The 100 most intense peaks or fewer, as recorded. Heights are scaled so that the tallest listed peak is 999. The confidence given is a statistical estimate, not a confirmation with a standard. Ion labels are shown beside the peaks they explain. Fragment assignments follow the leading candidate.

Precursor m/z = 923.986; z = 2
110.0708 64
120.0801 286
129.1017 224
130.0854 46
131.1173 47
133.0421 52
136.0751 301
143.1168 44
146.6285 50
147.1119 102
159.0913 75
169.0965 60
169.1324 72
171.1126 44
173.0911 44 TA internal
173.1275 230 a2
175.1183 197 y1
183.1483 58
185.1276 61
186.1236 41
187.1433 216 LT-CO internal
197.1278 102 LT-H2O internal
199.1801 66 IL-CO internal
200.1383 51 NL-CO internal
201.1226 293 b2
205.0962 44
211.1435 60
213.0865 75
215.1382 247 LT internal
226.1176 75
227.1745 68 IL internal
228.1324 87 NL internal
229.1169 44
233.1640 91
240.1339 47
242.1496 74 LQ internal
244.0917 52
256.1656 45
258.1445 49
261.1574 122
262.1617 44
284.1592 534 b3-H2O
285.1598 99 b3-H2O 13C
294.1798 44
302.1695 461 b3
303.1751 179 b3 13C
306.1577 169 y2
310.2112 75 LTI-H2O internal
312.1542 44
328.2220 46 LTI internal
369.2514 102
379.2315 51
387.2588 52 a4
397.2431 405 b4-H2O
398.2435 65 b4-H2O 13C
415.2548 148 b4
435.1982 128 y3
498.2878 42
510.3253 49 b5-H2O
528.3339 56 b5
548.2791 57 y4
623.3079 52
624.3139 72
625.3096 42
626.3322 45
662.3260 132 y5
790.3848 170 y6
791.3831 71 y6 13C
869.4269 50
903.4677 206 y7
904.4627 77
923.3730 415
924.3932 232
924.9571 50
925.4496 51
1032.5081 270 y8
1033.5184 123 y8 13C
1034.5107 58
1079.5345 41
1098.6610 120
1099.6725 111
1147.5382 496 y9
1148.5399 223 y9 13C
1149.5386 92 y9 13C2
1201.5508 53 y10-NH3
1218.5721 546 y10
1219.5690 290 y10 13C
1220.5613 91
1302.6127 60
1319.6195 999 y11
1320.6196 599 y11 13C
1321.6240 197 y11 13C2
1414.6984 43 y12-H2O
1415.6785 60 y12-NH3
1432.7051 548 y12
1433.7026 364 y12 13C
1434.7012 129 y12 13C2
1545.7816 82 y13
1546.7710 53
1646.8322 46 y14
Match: SLTILTADELQNLEMR - almost certain
Modifications: none | Intensity explained: 70% | Backbone bonds with an ion: 14 of 15 | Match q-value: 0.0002 | Precursor neutral mass: 1845.957 Da | Residues whose order the peaks leave open: S1-L2

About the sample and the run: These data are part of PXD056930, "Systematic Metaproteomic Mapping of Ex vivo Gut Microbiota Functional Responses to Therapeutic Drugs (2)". enzyme=trypsin. Data were collected with HCD fragmentation on Orbitrap Exploris 480.